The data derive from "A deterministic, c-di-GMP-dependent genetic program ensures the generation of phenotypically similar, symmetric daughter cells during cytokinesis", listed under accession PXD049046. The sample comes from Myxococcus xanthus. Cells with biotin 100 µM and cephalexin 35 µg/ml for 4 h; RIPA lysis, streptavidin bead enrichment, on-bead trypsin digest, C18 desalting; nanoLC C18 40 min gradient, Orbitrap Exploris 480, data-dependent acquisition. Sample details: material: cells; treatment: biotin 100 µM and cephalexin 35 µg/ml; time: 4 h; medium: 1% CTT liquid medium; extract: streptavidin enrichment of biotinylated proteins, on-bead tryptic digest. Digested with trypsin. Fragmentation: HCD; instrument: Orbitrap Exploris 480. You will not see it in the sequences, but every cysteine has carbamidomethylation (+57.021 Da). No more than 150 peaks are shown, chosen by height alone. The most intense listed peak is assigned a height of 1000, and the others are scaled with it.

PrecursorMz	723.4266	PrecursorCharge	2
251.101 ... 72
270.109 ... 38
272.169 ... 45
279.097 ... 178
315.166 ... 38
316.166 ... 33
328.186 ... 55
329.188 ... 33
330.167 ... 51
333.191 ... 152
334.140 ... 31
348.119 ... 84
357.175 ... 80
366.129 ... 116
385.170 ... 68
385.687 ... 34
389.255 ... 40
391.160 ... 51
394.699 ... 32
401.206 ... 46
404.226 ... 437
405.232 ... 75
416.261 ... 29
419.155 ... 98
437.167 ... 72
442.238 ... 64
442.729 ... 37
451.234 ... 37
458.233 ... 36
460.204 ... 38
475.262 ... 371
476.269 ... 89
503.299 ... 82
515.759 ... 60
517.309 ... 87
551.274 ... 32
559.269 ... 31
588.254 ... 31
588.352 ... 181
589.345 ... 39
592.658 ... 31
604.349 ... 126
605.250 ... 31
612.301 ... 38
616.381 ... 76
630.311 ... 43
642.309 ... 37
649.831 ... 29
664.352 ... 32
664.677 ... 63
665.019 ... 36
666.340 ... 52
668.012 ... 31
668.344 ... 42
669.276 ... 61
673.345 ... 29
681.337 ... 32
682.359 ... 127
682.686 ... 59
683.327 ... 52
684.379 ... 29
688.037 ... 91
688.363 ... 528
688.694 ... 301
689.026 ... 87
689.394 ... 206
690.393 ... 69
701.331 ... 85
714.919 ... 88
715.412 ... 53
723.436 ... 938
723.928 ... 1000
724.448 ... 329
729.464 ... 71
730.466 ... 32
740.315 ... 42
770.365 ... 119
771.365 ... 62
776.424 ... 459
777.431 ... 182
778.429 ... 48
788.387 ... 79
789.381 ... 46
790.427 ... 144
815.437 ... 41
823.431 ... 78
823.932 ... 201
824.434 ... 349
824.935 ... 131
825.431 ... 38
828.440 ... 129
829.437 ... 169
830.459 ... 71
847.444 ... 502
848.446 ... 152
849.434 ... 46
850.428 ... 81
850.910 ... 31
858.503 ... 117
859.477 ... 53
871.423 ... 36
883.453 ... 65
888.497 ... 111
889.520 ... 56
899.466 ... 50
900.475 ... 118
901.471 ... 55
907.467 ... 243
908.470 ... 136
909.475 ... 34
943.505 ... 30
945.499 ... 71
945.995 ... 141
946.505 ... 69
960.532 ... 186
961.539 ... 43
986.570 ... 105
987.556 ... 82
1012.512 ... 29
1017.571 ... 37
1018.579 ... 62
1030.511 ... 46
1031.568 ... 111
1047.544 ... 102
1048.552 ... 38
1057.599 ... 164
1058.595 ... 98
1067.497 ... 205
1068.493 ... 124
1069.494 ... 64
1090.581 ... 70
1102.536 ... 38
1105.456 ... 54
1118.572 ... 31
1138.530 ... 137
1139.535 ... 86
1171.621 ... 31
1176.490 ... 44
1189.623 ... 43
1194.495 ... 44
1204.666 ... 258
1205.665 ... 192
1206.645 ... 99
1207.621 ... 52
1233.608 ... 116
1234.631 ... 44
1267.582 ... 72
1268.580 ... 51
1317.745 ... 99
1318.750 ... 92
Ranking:
#1 KLFAQELVTGLAR, 0.90
Modifications: none
Chemical formula: C66H112N18O18
Calculated monoisotopic mass: 1444.8402 Da
Precursor mass error: -1.1 ppm
Explained intensity: 11%
Backbone bonds with an ion: 9 of 12
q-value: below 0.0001
Measured neutral mass: 1444.839 Da
Fragment assignments:
389.255,b3+
416.261,y4+
517.309,y5+
588.352,b5+
616.381,y6+
714.919,prec-NH3++
729.464,y7+
730.466,y7+ 13C
858.503,y8+
986.570,y9+
1057.599,y10+
1058.595,y10+ 13C
1204.666,y11+
1205.665,y11+ 13C
1317.745,y12+
1318.750,y12+ 13C
Probably mixed in: IQDTTAASLEACMSTIAGTAR/3 at m/z 723.35, with b3+ 357.175, y4+ 404.226, y5+ 475.262, b5+ 559.269, b6+ 630.311, y7+ 689.394, y8+ 776.424, y9+ 907.467, b10+ 1030.511, y10+ 1067.497, y11+ 1138.530, y12+ 1267.582